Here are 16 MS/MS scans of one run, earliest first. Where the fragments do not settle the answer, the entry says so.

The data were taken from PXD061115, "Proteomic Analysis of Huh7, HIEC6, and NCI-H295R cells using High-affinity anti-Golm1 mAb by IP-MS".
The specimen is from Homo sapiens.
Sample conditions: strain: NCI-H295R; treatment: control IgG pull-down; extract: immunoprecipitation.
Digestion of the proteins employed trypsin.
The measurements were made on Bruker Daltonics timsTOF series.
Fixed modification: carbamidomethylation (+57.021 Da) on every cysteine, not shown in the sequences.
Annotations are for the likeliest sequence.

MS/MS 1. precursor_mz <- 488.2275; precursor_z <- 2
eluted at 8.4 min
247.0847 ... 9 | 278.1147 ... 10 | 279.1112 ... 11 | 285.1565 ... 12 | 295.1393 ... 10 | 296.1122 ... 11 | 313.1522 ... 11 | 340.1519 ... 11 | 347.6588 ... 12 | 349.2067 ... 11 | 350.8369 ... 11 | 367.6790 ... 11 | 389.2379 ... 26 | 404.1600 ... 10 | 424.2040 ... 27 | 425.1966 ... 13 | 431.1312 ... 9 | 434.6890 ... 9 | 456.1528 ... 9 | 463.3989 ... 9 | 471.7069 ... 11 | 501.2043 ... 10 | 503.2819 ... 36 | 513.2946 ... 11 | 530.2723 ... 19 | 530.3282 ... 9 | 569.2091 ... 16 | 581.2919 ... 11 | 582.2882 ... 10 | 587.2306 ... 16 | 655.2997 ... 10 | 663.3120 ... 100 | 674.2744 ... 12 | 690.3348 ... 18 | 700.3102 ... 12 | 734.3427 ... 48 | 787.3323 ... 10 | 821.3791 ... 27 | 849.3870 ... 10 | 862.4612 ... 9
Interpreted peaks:
389.24: y3
503.28: y4
663.31: y5
734.34: y6
367.68: y6(2+)
821.38: y7
313.15: b3
587.23: b5
700.31: b6
295.14: b3-18
456.15: b4-17
569.21: b5-18
285.16: a3
Candidate: [+26.0157]-QSACNLEK
Match probability: 0.90
Protein match: Myosin-9 (MYH9, P35579) | Organism: Homo sapiens

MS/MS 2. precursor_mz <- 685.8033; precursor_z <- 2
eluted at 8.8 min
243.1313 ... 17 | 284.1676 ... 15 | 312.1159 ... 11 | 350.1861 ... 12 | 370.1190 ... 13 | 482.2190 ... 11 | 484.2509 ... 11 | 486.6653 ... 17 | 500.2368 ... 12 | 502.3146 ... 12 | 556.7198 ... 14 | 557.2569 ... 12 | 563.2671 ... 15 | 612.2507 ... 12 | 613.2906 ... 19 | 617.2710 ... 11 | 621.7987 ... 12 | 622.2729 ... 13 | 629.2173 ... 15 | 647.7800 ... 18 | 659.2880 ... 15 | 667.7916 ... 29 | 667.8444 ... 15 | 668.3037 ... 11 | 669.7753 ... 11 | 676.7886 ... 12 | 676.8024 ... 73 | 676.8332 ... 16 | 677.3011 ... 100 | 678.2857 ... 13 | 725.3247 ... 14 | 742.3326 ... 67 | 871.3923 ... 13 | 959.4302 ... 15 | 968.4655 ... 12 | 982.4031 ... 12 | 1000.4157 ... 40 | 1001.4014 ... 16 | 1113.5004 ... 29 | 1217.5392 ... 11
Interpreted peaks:
284.17: y2
484.25: y4
613.29: y5
742.33: y6
871.39: y7
1000.42: y8
1113.50: y9
557.26: y9(2+)
500.24: b4
982.40: y8-18
482.22: b4-18
612.25: b5-17
676.80: precursor-18(2+)
677.30: precursor-17(2+)
243.13: LE internal
Candidate: EQLEEEEEAKH
Match probability: 0.99
Elemental formula: C56H87N15O25 | Protein match: Myosin-9 (MYH9, P35579) | Organism: Homo sapiens | Peptide ends: one end was not made by the enzyme

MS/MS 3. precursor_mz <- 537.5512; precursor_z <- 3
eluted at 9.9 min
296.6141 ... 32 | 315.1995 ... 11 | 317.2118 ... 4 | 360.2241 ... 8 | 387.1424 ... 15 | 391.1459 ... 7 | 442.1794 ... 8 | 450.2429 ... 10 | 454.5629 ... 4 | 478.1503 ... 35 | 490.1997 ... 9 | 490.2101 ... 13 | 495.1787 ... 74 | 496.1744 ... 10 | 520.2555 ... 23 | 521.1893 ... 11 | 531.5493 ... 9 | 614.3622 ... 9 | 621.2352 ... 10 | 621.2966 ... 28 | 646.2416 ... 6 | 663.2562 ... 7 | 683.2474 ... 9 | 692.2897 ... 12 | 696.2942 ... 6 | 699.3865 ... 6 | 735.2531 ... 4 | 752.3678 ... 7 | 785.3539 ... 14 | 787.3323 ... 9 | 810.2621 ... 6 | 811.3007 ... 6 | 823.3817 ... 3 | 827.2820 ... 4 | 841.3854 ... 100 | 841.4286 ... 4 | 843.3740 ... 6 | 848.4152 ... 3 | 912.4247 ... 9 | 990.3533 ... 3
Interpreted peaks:
360.22: y3
520.26: y4
621.30: y5
841.39: y7
912.42: y8
827.28: b7
990.35: b8
683.25: b11(2+)
823.38: y7-18
810.26: b7-17
531.55: precursor-18(3+)
Candidate: QH[+15.9949]CCPAGYTCNVK
Match probability: 0.45
Competing matches: QHCCP[+15.9949]AGYTCNVK - 0.30

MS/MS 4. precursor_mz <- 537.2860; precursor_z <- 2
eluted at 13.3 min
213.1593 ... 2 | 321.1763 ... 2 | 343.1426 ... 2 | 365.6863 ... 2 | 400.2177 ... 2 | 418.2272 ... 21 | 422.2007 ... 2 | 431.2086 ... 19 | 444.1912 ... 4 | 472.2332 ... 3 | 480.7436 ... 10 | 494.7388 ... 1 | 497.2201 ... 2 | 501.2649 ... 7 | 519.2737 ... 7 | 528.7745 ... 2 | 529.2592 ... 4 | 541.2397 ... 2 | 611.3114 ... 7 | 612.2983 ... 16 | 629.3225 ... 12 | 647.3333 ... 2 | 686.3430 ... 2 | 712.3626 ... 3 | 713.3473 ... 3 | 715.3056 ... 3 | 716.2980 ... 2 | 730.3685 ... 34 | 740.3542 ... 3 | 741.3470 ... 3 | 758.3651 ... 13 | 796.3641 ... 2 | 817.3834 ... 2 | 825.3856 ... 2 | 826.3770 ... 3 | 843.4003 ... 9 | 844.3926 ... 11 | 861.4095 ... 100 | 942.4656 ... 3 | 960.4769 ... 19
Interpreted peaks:
321.18: y3
418.23: y4
501.26: y5
629.32: y6
730.37: y7
365.69: y7(2+)
861.41: y8
431.21: y8(2+)
960.48: y9
480.74: y9(2+)
213.16: b2
400.22: y4-18
611.31: y6-18
612.30: y6-17
712.36: y7-18
713.35: y7-17
843.40: y8-18
422.20: y8-18(2+)
942.47: y9-18
472.23: y9-17(2+)
528.77: precursor-17(2+)
444.19: MTQT[-18.0106] internal
Candidate: IVMTQT[-18.0106]PSSK
Match probability: 0.70
Competing matches: IVMT[-18.0106]QTPSSK - 0.10

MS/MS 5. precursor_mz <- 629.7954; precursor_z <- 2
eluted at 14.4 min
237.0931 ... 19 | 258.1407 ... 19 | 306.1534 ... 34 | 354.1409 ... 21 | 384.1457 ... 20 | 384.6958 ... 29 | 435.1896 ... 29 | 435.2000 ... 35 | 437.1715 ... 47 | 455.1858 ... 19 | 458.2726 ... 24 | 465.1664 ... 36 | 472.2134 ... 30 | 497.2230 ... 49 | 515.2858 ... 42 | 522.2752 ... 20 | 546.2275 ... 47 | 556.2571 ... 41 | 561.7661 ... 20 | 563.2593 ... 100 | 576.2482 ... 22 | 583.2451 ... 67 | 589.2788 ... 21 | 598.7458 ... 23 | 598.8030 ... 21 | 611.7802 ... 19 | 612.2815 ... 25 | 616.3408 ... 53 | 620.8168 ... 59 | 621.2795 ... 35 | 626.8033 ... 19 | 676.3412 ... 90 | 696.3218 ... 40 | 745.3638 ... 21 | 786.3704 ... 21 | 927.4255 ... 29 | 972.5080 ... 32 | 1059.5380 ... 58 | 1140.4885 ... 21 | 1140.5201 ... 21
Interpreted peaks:
306.15: y2
435.20: y3
563.26: y4
676.34: y5
384.15: b3
455.19: b4
583.25: b5
696.32: b6
546.23: y4-17
1140.52: y9-17
237.09: b2-18
437.17: b4-18
621.28: precursor-17(2+)
354.14: H[+15.9949]EA internal
Candidate: TH[+15.9949]EAQIQEMR
Match probability: 0.65

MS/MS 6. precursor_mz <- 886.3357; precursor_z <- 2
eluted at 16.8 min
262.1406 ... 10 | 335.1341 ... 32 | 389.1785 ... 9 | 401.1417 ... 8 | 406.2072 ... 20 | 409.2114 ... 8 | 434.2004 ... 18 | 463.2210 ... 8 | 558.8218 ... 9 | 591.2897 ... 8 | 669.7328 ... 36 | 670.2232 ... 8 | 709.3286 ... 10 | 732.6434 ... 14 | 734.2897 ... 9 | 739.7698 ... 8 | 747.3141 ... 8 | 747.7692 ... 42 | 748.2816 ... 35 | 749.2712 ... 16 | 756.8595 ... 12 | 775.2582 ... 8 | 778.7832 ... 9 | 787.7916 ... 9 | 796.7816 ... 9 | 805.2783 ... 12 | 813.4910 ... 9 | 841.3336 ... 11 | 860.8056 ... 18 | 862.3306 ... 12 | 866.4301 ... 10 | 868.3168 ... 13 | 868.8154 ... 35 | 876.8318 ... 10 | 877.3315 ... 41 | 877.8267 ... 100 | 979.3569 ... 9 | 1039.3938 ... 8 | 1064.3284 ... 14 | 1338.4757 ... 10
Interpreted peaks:
262.14: y2
1338.48: y10
669.73: y10(2+)
747.77: y12(2+)
335.13: b3
434.20: b4
709.33: b6
862.33: b7
406.21: a4
877.33: precursor-18(2+)
877.83: precursor-17(2+)
Candidate: YNGVFQECCQAEDK and an aluminium ion in place of three protons (+23.958 Da), position not fixed by the fragments
Match probability: 0.30

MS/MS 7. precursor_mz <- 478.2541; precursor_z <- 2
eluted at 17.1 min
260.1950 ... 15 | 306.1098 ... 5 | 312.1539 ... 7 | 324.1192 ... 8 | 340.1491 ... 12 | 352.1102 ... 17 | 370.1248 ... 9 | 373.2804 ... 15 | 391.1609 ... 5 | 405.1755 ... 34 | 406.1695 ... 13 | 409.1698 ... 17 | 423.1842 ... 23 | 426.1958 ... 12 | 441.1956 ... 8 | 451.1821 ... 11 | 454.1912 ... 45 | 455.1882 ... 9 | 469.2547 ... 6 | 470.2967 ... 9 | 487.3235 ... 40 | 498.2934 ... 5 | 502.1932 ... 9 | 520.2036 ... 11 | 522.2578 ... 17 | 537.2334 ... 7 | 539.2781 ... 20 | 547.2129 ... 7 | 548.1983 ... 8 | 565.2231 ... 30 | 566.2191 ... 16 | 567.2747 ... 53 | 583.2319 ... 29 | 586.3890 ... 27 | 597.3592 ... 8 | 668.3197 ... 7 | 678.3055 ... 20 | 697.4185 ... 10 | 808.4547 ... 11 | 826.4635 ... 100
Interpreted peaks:
260.20: y2
373.28: y3
487.32: y4
586.39: y5
826.46: y7
370.12: b3
583.23: b5
470.30: y4-17
697.42: y6-18
808.45: y7-18
352.11: b3-18
451.18: b4-18
565.22: b5-18
678.31: b6-18
469.25: precursor-18(2+)
340.15: Q[-17.0265]EV internal
454.19: Q[-17.0265]EVN internal
Candidate: EQ[-17.0265]EVNILK
Match probability: 0.75

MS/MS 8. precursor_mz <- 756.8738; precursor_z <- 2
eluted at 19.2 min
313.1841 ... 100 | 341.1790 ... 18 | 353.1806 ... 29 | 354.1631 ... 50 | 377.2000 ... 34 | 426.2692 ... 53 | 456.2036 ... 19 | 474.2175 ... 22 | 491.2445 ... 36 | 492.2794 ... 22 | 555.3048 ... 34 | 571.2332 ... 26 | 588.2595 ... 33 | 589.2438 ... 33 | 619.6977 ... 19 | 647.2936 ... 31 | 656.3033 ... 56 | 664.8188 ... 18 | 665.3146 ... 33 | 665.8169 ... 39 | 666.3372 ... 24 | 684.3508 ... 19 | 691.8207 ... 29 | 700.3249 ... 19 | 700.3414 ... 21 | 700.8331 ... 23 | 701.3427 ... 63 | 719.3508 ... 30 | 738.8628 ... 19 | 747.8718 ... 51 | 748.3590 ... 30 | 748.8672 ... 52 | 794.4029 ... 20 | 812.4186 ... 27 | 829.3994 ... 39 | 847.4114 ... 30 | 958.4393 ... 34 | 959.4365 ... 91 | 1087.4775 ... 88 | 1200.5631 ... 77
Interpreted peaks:
377.20: y3
491.24: y4
588.26: y5
701.34: y6
829.40: y7
958.44: y8
1087.48: y9
1200.56: y10
664.82: y11(2+)
700.34: y12(2+)
313.18: b3
426.27: b4
555.30: b5
684.35: b6
812.42: b7
474.22: y4-17
571.23: y5-17
656.30: y11-17(2+)
691.82: y12-17(2+)
666.34: b6-18
794.40: b7-18
747.87: precursor-18(2+)
748.36: precursor-17(2+)
748.87: precursor-17(2+)+i
Candidate: IAQLEEQLD[-18.0106]NETK
Match probability: 0.85
Elemental formula: C64H105N17O25 | Protein match: Myosin-9 (MYH9, P35579) | Organism: Homo sapiens

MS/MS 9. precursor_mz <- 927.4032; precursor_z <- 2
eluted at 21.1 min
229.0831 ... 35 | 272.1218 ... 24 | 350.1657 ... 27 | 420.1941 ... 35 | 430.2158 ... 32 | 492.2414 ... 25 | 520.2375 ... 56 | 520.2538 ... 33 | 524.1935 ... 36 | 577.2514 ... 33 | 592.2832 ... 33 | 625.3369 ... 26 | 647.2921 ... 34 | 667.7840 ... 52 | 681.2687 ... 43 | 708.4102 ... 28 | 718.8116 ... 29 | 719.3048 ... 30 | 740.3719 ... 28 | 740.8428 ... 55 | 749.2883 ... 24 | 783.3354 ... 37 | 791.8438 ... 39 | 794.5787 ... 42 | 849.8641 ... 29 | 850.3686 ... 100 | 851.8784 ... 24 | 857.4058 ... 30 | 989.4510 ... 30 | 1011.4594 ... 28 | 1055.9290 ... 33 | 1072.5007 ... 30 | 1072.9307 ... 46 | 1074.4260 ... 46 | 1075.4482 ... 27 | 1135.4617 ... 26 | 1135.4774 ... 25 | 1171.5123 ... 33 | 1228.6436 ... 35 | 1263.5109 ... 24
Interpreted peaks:
520.25: y4
857.41: y7
791.84: y13(2+)
272.12: b3
520.24: b5
1263.51: b11
667.78: b12(2+)
849.86: b15(2+)
783.34: y13-17(2+)
749.29: b7-18
492.24: a5
Candidate: GDVFTCSVMHEALHNH
Match probability: 0.45

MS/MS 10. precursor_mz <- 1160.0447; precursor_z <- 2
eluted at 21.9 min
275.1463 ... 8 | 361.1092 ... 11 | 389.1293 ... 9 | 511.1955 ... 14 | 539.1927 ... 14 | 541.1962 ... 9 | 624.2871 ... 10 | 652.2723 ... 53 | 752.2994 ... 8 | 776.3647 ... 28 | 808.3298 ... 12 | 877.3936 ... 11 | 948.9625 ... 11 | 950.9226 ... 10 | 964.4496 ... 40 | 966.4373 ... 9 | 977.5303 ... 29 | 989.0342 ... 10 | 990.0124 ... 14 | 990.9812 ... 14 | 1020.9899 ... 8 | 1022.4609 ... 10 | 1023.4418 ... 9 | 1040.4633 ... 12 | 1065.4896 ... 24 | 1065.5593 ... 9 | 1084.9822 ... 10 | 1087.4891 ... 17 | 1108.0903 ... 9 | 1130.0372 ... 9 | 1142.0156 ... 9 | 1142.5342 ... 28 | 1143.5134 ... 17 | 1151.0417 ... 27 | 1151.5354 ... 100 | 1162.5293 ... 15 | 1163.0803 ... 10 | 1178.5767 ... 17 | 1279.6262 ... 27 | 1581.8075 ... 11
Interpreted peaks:
776.36: y6
964.45: y8
1065.49: y9
1178.58: y10
1279.63: y11
539.19: b4
652.27: b5
1040.46: b9
1020.99: y18-17(2+)
808.33: b7-18
1022.46: b9-18
1023.44: b9-17
511.20: a4
1151.04: precursor-18(2+)
1151.54: precursor-17(2+)
Candidate: CTYNLSSTLTLTSTQYNSHK
Match probability: 0.90
Elemental formula: C98H155N27O36S | Peptide ends: one end was not made by the enzyme

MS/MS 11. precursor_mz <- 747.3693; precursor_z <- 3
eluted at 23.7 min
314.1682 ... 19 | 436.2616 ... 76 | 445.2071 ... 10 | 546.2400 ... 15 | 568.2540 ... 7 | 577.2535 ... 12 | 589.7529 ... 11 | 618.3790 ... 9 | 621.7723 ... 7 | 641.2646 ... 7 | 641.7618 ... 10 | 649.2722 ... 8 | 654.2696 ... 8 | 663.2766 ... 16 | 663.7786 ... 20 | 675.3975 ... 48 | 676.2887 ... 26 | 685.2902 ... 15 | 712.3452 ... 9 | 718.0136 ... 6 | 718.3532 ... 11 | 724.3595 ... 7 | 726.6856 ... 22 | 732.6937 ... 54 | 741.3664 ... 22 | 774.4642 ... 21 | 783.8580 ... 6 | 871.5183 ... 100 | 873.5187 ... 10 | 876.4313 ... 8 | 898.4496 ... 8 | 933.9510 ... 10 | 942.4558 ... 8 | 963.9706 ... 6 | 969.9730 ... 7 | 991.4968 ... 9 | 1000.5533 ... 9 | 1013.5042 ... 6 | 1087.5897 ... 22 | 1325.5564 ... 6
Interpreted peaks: none
Candidate: none found

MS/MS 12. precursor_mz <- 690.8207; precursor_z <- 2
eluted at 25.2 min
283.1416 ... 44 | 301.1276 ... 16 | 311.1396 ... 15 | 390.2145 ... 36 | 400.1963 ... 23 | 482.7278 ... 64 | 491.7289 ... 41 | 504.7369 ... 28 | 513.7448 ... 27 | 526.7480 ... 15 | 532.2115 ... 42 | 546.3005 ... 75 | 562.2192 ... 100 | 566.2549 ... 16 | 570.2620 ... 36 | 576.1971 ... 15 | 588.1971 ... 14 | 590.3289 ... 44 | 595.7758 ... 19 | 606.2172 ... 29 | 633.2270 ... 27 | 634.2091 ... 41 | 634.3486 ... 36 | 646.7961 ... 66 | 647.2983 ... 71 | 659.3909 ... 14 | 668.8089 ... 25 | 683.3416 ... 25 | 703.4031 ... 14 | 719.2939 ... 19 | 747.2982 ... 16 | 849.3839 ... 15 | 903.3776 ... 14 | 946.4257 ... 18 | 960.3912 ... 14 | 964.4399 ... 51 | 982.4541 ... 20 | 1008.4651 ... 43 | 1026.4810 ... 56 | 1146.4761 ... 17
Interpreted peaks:
634.35: y5
311.14: b2
634.21: b5
747.30: b6
526.75: y9-18(2+)
283.14: a2
606.22: a5
719.29: a6
Candidate: FYPSDITVTWK with an aluminium ion in place of three protons (+23.958 Da) (unlocalised)
Match probability: 0.40

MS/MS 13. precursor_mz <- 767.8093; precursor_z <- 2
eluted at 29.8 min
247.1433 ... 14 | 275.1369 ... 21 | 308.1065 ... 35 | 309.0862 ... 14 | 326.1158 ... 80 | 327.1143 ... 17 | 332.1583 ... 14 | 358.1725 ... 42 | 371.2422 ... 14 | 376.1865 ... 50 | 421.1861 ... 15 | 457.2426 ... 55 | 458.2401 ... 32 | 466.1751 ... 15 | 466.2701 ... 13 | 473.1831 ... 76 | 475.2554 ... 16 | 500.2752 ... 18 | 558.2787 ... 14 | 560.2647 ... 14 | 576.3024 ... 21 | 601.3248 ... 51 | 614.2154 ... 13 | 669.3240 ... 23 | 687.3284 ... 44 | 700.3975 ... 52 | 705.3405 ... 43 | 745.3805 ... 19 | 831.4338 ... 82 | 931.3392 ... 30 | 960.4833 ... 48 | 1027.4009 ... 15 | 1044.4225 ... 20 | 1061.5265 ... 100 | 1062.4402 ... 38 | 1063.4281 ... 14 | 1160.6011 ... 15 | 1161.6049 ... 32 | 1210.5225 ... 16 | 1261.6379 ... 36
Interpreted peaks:
326.12: y2
473.18: y3
687.33: y5
1062.44: b10
308.11: y2-18
614.22: b6-18
931.34: b9-18
1044.42: b10-18
Candidate: MEGNAEESTLFCF
Match probability: 0.80

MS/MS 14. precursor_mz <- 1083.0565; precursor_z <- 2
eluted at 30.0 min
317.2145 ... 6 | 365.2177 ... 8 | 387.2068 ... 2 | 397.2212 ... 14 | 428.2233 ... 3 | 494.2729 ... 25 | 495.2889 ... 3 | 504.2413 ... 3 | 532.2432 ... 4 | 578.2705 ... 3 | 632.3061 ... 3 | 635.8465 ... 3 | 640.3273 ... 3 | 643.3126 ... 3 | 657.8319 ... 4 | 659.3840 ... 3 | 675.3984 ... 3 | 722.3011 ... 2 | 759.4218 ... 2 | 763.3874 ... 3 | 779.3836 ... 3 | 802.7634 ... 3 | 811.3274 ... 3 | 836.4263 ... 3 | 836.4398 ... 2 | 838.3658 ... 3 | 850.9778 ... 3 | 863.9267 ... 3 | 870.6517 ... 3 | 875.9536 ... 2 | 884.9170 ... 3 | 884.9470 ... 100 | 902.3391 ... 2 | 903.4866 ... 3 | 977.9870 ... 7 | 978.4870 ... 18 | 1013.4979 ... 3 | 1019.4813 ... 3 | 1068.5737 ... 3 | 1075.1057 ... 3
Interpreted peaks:
317.21: y3
759.42: y7
836.43: y17(2+)
884.95: y18(2+)
977.99: y19(2+)
1013.50: y20(2+)
397.22: b3
494.27: b4
779.38: y16-17(2+)
Candidate: [+26.0157]-IAWPPPTELGSSGSALEEGIK
Match probability: 0.40

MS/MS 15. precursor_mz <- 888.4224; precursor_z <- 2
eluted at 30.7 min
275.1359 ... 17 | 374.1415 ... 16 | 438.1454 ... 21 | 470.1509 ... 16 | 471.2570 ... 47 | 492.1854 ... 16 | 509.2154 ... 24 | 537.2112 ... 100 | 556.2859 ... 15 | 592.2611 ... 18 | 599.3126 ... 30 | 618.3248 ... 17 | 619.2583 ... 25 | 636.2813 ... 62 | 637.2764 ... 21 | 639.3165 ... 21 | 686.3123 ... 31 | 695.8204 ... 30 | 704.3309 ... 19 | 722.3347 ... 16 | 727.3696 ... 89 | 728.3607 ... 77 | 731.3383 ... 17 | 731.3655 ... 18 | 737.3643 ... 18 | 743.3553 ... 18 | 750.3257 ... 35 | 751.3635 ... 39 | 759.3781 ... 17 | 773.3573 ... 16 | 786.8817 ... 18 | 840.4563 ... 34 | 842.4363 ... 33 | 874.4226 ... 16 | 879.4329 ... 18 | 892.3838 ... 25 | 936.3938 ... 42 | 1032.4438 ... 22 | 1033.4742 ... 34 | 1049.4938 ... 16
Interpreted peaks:
275.14: y3
471.26: y5
599.31: y6
727.37: y7
840.46: y8
537.21: b4
636.28: b5
750.33: b6
936.39: b7
1049.49: b8
619.26: b5-17
1032.44: b8-17
509.22: a4
879.43: precursor-18(2+)
438.15: CNY internal
556.29: WIQQ internal
Candidate: VCNYVNWIQQT[-18.0106]IAAN
Match probability: 0.85
Elemental formula: C79H118N22O23S | Protein match: Trypsin (P00761) | Organism: Sus scrofa

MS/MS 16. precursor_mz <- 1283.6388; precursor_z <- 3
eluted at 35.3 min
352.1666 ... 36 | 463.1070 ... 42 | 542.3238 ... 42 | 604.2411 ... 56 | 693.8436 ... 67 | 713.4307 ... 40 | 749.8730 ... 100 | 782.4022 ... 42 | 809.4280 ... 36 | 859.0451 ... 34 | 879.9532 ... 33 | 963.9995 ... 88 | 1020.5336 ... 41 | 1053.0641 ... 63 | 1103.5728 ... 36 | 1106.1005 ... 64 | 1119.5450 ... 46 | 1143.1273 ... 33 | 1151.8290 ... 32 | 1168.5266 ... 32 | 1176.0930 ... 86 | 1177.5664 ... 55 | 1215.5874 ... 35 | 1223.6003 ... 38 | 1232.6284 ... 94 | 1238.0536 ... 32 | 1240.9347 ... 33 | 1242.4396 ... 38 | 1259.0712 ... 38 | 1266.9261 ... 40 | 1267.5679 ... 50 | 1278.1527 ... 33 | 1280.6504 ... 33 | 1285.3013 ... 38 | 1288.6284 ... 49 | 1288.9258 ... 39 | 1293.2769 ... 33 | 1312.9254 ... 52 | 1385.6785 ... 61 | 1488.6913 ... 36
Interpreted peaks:
1288.63: y11
1385.68: y12
749.87: y13(2+)
879.95: y15(2+)
964.00: y17(2+)
1020.53: y18(2+)
604.24: b6
Candidate: NSEAAMLQELNFGAYLGLPAFLLPLNQEDN[+0.9840]TNLAR
Match probability: 0.20
Competing matches: NSEAAMLQELNFGAYLGLPAFLLPLN[+0.9840]QEDNTNLAR - 0.15; NSEAAMLQELNFGAYLGLPAFLLPLNQEDNTN[+0.9840]LAR - 0.15; NSEAAMLQELNFGAYLGLPAFLLPLNQ[+0.9840]EDNTNLAR - 0.10